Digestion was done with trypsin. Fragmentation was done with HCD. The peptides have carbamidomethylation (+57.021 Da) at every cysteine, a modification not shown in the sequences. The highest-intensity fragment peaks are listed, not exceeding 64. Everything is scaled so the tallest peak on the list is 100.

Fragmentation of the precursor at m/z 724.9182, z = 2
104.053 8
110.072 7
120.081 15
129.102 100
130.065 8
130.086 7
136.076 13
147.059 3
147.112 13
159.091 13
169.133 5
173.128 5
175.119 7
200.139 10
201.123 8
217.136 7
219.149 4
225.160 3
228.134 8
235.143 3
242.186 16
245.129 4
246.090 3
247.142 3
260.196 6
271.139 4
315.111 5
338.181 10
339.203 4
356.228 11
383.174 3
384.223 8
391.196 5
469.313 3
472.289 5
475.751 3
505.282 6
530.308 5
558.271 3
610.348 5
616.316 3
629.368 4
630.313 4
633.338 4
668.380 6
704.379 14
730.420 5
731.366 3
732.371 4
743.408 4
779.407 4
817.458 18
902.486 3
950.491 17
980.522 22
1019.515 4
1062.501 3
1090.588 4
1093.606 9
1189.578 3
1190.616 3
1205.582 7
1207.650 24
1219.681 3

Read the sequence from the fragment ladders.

With a charge of 2+, the precursor at m/z 724.9182 amounts to 1447.822 Da as a neutral molecule.

Here is the y series, read from the C-terminus and starting from water plus a proton (19.018):
y1 147.112: +128.094 = K
y2 260.196: +113.084 = L/I
y4 505.282: +245.086 = maybe M + N; order not shown
y5 633.338: +128.056 = Q
y6 704.379: +71.041 = A
y7 817.458: +113.079 = L/I
y8 980.522: +163.064 = Y
y9 1093.606: +113.084 = L/I
y10 1207.650: +114.044 = N
Last y ion to MH+: 241.18 = maybe K + L/I; order not shown

b series, N-terminal end first, starting from the mass of a proton (1.007):
b2 242.186: +241.179 = maybe K + L/I; order not shown
b3 356.228: +114.042 = N
b4 469.313: +113.085 = L/I

These steps get as far as [241.179 Da]NLYLAQ[245.086 Da]LK, leaving the gaps open. L stands for leucine or isoleucine, which have the same mass.

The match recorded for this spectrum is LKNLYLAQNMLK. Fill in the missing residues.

241.179: LK, 241.179 by calculation
245.086: NM, 245.083 by calculation
The peptide's calculated mass is 1447.822 Da.

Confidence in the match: 0.99
Annotated peaks: 104.05 -> imm(M), 129.10 -> y1-H2O, 130.09 -> y1-NH3, 136.08 -> imm(Y), 147.11 -> y1, 225.16 -> b2-NH3, 242.19 -> b2, 260.20 -> y2, 339.20 -> b3-NH3, 356.23 -> b3, 391.20 -> internal NLY, 469.31 -> b4, 505.28 -> y4, 616.32 -> y5-NH3, 633.34 -> y5, 668.38 -> y11++, 704.38 -> y6, 817.46 -> y7, 980.52 -> y8, 1093.61 -> y9, 1190.62 -> y10-NH3, 1207.65 -> y10